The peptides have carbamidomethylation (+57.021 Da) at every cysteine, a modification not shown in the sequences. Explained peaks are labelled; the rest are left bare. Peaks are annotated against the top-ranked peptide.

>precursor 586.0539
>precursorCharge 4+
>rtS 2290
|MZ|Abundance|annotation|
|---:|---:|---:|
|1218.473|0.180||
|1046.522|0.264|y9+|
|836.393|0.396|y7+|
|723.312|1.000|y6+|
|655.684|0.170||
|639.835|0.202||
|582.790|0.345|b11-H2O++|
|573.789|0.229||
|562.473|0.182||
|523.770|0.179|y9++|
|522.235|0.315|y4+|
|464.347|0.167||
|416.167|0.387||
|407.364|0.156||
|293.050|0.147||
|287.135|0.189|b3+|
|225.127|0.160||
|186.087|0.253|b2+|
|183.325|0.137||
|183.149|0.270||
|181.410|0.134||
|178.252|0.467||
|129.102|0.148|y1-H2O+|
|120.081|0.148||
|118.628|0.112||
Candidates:
  ANTPDRLQQASLPLLSNTNCK (strong)
Modified residues: only the fixed ones; Specificity: one end was not made by the enzyme

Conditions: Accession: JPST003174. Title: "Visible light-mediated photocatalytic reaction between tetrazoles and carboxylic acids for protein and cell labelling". Digest: trypsin. Ion dissociation was performed by HCD.